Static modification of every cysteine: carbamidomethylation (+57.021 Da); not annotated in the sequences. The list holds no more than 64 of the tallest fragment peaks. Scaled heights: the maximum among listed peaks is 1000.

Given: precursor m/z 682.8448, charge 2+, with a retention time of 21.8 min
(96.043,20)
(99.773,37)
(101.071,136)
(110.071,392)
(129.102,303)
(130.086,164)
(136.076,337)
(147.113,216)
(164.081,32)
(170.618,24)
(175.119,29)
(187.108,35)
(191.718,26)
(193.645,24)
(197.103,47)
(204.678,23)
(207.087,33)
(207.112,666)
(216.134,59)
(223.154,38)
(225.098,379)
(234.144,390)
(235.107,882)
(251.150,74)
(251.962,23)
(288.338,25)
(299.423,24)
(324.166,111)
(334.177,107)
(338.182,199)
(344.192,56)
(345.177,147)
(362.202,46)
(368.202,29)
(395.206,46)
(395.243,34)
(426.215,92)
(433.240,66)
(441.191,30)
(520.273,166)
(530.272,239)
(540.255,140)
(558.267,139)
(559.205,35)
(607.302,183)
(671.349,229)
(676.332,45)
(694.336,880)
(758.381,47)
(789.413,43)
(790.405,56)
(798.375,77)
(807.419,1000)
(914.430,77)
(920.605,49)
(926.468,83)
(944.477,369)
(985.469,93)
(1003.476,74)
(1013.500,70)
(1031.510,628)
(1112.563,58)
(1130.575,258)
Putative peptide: AYVSHLSSSAQSK
Probability correct: 99%
Mods: none | Molecular formula: C58H93N17O21 | Cleavages seen: 11 of 12 | Protein match: Putative elongation factor-1 beta,delta (A0A3Q0KBP0) | Residues: 23-35 | Measured neutral mass: 1363.675 Da | Order not fixed by the main ion series: A1-Y2
Interpreted peaks: 101.07 -> imm Q; 110.07 -> imm H; 129.10 -> y_1-H2O; 130.09 -> y_1-NH3; 136.08 -> imm Y; 147.11 -> y_1; 187.11 -> internal VS; 197.10 -> internal SH-CO; 207.09 -> internal SH-H2O; 207.11 -> a_2; 216.13 -> y_2-H2O; 223.15 -> internal HL-CO; 225.10 -> internal SH; 234.14 -> y_2; 235.11 -> b_2; 251.15 -> internal HL; 324.17 -> internal VSH; 334.18 -> b_3; 338.18 -> internal SHL; 344.19 -> y_3-H2O; 345.18 -> y_3-NH3; 362.20 -> y_3; 395.21 -> y_8-H2O^2; 433.24 -> y_4; 520.27 -> y_5; 530.27 -> a_5; 540.26 -> b_5-H2O; 558.27 -> b_5; 607.30 -> y_6; 671.35 -> b_6; 694.34 -> y_7; 758.38 -> b_7; 789.41 -> y_8-H2O; 807.42 -> y_8; 914.43 -> b_9-H2O; 926.47 -> y_9-H2O; 944.48 -> y_9; 985.47 -> b_10-H2O; 1003.48 -> b_10; 1013.50 -> y_10-H2O; 1031.51 -> y_10; 1112.56 -> y_11-H2O; 1130.58 -> y_11

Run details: The material is from Schistosoma mansoni. Sample conditions: material: esophageal fragment; time: adult, 45 days after mouse infection. Protease for the digest: trypsin.